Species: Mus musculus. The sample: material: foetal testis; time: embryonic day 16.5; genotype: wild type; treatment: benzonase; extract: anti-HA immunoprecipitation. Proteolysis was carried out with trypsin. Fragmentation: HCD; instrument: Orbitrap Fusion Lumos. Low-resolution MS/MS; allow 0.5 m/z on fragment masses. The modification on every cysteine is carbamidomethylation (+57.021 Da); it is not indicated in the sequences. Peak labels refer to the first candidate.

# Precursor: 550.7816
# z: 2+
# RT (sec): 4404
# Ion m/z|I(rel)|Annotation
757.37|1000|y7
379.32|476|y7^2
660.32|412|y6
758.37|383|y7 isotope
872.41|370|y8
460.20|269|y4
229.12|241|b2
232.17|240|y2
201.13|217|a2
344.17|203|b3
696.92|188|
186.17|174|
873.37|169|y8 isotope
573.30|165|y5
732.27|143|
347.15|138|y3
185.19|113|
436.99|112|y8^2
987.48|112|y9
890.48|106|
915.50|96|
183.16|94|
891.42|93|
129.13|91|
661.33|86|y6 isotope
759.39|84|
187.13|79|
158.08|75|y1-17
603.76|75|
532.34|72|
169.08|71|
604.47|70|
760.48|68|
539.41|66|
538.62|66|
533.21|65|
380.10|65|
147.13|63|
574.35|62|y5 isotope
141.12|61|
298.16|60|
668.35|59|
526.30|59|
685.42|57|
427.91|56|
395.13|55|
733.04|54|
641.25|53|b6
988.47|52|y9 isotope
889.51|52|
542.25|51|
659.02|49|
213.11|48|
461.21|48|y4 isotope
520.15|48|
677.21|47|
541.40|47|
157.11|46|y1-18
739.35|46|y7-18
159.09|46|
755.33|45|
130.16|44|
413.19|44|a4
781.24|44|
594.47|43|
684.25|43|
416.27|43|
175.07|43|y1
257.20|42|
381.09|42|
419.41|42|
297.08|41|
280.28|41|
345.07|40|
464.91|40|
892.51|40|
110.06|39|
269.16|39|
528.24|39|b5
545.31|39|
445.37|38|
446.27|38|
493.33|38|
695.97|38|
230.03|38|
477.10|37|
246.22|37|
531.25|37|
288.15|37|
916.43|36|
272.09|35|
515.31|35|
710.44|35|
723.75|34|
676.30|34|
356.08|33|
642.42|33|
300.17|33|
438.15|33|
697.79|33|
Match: LDDPSLLDGR
Match confidence: 99%
Modifications: none; Calculated monoisotopic mass: 1099.5510 Da; Precursor mass error: -2.1 ppm; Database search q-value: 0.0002; Observed mass: 1099.549 Da; Residues whose order the peaks leave open: none